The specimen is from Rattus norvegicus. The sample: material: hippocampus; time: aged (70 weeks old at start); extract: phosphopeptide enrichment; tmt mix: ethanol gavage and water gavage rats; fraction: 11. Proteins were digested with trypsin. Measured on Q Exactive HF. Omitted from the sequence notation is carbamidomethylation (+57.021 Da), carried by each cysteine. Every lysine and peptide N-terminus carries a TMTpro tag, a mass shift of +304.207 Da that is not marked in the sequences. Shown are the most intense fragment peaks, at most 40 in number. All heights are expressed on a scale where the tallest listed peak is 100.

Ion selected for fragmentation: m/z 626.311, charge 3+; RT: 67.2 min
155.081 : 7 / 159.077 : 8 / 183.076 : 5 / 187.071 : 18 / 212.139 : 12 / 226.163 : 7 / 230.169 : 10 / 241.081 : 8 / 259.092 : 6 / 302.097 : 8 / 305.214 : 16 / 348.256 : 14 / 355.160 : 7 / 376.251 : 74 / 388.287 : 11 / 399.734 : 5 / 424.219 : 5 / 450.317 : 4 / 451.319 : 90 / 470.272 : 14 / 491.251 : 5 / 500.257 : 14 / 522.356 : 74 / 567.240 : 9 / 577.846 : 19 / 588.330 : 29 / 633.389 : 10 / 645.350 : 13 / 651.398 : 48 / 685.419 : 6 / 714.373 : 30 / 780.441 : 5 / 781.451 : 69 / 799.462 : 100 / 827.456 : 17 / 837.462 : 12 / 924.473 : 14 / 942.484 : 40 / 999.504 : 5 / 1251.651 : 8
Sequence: APDGS[Phospho]LDGEEAK
How sure: 0.99
Also possible: none
Theoretical neutral mass: 1875.9112 Da; Share of listed intensity explained: 62%; Backbone bonds with an ion: 8 of 11; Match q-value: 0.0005; From protein: Chloride intracellular channel protein 6 (Clic6, Q811Q2); Protein positions: 317-328; Organism: Rattus norvegicus; Residues whose order the peaks leave open: P2-D3, S5-D7
Ions assigned:
ion	m/z
int. GE-CO	159.077
int. GE	187.071
y1^2	226.163
int. EE-H2O	241.081
int. EE	259.092
int. DGE	302.097
intact tag	305.214
a1	348.256
b1	376.251
y1	451.319
y2	522.356
b3	588.330
y3-H2O	633.389
b4	645.350
y3	651.398
b5-H3PO4	714.373
y4	780.441
b6-H3PO4	827.456
y5	837.462
b7-H3PO4	942.484
b8-H3PO4	999.504